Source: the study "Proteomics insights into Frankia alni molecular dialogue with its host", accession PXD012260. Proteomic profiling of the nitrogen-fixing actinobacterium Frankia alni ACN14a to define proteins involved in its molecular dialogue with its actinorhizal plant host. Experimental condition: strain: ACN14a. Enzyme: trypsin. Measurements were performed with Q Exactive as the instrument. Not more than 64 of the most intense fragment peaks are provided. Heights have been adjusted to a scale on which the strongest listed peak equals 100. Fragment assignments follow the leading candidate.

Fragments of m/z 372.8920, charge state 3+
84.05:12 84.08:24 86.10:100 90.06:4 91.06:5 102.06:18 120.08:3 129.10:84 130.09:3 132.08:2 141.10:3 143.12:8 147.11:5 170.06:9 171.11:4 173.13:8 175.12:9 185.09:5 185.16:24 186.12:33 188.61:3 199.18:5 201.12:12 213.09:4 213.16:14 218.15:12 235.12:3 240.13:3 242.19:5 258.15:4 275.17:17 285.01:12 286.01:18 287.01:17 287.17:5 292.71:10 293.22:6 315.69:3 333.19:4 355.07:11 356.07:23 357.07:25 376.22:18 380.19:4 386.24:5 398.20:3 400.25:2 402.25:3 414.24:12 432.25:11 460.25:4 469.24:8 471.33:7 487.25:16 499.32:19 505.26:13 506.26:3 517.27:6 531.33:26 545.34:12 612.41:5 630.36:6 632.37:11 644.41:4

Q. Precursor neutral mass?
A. The m/z less the proton mass (1.00728), all multiplied by 3, is 1115.654 Da.

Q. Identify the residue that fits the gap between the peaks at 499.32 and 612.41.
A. The spacing comes out at 113.09. That corresponds to leucine or isoleucine (L/I), residue mass 113.08.

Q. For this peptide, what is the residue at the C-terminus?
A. Alanine, i.e. A.

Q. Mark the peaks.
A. 90.06 -> y1, 218.15 -> y2, 275.17 -> y3, 376.22 -> y4, 188.61 -> y4²⁺, 505.26 -> y5, 242.19 -> b2, 499.32 -> b5, 612.41 -> b6, 201.12 -> y2-NH3, 258.15 -> y3-NH3, 487.25 -> y5-H2O, 471.33 -> a5, 287.17 -> internal-TGK, 386.24 -> internal-KVTG, 84.05 -> immonium E-H2O, 84.08 -> immonium K-NH3, 86.10 -> immonium L/I, 102.06 -> immonium E

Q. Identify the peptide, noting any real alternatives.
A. LKVTGIETGKA
P(correct): 98%
Could also be: n/a
Apparently also in the isolation window: VLVVASR (2+, m/z 372.24): 175.12 -> y1, 213.16 -> b2, 333.19 -> y3, 432.25 -> y4, 531.33 -> y5, 644.41 -> y6